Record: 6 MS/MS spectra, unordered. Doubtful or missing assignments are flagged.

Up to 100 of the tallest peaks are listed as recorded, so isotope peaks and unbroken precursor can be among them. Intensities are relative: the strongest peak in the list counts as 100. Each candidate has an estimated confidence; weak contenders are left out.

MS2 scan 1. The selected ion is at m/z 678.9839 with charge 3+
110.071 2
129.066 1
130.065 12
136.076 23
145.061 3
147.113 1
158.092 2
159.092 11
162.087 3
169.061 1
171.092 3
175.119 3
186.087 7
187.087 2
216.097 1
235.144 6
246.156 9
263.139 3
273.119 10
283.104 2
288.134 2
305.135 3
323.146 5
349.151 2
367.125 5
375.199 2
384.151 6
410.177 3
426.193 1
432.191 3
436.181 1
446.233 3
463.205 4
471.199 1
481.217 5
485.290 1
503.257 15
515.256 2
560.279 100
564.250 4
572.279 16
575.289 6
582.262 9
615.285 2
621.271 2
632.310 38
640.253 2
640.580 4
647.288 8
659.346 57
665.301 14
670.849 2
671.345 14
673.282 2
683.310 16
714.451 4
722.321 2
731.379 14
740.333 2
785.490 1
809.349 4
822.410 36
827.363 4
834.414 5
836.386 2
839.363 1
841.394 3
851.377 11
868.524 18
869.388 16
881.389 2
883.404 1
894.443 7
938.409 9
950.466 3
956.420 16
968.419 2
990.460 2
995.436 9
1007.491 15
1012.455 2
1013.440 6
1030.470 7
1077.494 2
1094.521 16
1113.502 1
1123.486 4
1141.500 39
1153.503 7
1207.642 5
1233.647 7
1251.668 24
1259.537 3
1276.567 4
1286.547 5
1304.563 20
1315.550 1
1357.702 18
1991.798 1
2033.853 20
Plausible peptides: {"VYYTM(+57.02)EPEHPVGNWQK": "doubtful, 25%", "VYYTMEPEH(+57.02)PVGNWQK": "doubtful, 5%"}
Too few site-determining ions to place the modification firmly.
Fragment annotation (first sequence):
147.113 y1+
575.289 y4+
632.310 y5+
731.379 y6+
1094.521 y9+
968.419 y15++
263.139 b2+
426.193 b3+
1304.563 b10+
615.285 y5-NH3+
1077.494 y9-NH3+
1286.547 b10-H2O+
235.144 a2+
1276.567 a10+
110.071 imm H
136.076 imm Y
159.092 imm W

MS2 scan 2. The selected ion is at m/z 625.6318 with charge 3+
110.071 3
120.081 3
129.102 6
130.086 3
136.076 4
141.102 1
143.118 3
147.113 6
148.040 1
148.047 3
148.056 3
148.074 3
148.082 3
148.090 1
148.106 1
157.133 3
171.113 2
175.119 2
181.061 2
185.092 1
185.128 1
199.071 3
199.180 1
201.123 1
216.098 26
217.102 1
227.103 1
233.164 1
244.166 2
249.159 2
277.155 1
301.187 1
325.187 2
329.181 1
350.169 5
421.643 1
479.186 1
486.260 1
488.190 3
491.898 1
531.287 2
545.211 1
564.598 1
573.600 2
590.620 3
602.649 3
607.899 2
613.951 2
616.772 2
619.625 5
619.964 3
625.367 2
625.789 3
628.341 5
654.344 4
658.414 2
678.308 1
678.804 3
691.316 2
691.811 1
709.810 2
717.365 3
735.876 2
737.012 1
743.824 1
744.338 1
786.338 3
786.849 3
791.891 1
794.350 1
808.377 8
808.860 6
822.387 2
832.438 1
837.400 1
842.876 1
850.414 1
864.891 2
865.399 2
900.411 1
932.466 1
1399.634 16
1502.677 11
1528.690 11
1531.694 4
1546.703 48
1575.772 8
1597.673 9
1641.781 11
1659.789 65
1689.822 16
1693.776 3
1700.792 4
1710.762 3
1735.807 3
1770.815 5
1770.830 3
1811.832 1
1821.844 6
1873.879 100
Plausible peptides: {"SQIFSTASDNQPTVTIK and a calcium ion in place of two protons (+37.947 Da), position not fixed by the fragments": "tentative, 40%"}
Fragment annotation:
147.113 y1+
658.414 y6+
1399.634 y13+
1546.703 y14+
1659.789 y15+
216.098 b2+
329.181 b3+
129.102 y1-H2O+
130.086 y1-NH3+
691.316 y13-H2O++
1528.690 y14-H2O+
1641.781 y15-H2O+
1770.815 y16-NH3+
199.071 b2-NH3+
1597.673 b15-H2O+
1710.762 b16-H2O+
301.187 a3+
619.625 p-H2O+++
201.123 internal-TV
120.081 imm F
217.102 b2+ isotope
619.964 p-H2O+++ isotope
691.811 y13-H2O++ isotope

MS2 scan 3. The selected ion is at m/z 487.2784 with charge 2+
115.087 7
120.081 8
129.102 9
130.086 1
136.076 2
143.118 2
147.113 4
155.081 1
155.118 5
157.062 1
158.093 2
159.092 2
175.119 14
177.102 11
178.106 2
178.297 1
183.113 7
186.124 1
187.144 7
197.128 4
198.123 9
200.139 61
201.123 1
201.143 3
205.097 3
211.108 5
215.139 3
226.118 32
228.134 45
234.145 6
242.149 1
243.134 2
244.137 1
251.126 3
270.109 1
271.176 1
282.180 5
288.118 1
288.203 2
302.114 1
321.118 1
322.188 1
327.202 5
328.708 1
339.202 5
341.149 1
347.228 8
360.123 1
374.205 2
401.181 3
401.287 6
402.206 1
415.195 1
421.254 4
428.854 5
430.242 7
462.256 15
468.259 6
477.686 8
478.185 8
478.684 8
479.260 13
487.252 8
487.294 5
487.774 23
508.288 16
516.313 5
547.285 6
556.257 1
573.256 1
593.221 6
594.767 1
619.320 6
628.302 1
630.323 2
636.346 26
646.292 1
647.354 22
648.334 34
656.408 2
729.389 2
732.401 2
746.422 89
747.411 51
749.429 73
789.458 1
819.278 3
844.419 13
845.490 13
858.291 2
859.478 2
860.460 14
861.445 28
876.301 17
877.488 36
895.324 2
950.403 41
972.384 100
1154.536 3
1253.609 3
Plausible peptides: {"(+57.02)-AVVMDLLR": "leaning, 80%"}
Fragment annotation:
175.119 y1+
288.203 y2+
401.287 y3+
516.313 y4+
647.354 y5+
746.422 y6+
845.490 y7+
228.134 b2+
327.202 b3+
158.093 y1-NH3+
271.176 y2-NH3+
630.323 y5-NH3+
729.389 y6-NH3+
200.139 a2+
201.143 a2+ isotope

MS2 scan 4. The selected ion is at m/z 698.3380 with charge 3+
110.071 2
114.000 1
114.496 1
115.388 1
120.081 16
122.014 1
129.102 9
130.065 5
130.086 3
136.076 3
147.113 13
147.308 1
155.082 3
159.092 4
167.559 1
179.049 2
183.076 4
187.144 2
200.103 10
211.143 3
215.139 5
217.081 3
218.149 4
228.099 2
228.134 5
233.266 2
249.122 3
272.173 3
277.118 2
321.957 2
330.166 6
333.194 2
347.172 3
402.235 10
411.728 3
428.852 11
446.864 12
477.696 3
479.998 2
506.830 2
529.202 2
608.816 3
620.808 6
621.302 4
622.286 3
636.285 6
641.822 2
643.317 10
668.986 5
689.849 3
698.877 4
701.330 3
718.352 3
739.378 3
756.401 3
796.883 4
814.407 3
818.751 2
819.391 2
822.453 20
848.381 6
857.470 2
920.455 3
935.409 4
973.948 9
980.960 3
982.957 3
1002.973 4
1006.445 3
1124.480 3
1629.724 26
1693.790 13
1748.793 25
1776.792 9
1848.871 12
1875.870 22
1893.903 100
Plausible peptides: {"AQSLTTGQEGFIPFNFVAK + a calcium ion in place of two protons (+37.947 Da) (site open)": "tentative, 40%"}
Fragment annotation:
147.113 y1+
218.149 y2+
822.453 y7+
411.728 y7++
796.883 y14++
1693.790 y15+
1893.903 y17+
200.103 b2+
1629.724 b15+
1776.792 b16+
1875.870 b17+
129.102 y1-H2O+
130.086 y1-NH3+
1002.973 y18-NH3++
183.076 b2-NH3+
1748.793 a16+
187.144 internal-LT-CO
211.143 internal-IP
215.139 internal-LT
120.081 imm F

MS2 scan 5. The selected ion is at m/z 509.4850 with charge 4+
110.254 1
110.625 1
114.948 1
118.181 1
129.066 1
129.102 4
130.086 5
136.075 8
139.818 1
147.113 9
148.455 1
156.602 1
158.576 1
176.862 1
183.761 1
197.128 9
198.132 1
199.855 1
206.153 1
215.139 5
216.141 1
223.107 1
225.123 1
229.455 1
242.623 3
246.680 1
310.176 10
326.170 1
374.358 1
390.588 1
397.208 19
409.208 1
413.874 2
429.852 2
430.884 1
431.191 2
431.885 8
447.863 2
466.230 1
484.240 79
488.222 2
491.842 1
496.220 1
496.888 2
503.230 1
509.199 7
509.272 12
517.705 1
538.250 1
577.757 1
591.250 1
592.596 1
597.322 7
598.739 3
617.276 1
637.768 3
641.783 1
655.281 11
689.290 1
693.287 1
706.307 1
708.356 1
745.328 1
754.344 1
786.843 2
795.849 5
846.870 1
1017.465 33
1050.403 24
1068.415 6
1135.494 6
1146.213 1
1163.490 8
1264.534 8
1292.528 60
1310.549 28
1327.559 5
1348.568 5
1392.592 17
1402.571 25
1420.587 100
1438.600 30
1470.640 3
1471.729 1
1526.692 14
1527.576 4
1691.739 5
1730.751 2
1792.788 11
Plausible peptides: {"ELTTEIDNNIEQISSYK and a calcium ion in place of two protons (+37.947 Da), position not fixed by the fragments": "fairly confident, 90%"}
Fragment annotation:
147.113 y1+
310.176 y2+
397.208 y3+
484.240 y4+
242.623 y4++
597.322 y5+
503.230 y8++
617.276 y10++
1348.568 y11+
795.849 y13++
1691.739 y14+
1792.788 y15+
1310.549 b11+
1438.600 b12+
129.102 y1-H2O+
130.086 y1-NH3+
466.230 y4-H2O+
708.356 y6-NH3+
786.843 y13-H2O++
225.123 b2-H2O+
326.170 b3-H2O+
1292.528 b11-H2O+
1420.587 b12-H2O+
215.139 a2+
136.075 imm Y
216.141 a2+ isotope

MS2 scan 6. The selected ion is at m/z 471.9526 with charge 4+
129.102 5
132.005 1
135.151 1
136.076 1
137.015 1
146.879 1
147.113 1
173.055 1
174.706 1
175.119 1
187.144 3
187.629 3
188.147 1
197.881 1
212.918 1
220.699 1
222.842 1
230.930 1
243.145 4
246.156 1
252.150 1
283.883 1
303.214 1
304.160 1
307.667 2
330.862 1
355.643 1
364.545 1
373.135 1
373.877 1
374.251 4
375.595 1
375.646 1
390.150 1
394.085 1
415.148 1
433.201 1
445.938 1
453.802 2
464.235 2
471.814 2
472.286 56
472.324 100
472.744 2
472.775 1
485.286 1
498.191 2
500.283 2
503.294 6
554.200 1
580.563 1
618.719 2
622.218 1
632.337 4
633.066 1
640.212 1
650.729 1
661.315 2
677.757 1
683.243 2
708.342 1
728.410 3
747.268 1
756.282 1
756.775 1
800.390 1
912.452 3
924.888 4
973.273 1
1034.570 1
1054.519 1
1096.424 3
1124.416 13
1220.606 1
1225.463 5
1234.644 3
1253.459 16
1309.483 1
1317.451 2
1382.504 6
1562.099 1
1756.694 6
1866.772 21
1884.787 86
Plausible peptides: {"NSLQEQQEEEEEARK plus a calcium ion in place of two protons (+37.947 Da), site not determined": "tentative, 40%"}
Fragment annotation:
147.113 y1+
303.214 y2+
374.251 y3+
187.629 y3++
503.294 y4+
252.150 y4++
632.337 y5+
1124.416 b9+
1253.459 b10+
1382.504 b11+
129.102 y1-H2O+
485.286 y4-H2O+
243.145 y4-H2O++
307.667 y5-H2O++
1096.424 a9+
1225.463 a10+
1884.787 p+

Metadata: This sample is of Homo sapiens origin. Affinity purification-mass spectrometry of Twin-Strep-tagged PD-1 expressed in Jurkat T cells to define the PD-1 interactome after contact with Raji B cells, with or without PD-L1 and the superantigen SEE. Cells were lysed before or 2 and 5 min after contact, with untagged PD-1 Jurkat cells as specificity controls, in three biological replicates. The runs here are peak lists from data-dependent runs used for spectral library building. Cleavage enzyme: trypsin. Measurements were performed with Orbitrap Fusion Lumos as the instrument. Peaks come from MaxQuant's processed lists, in which most multiply charged fragments are given as 1+.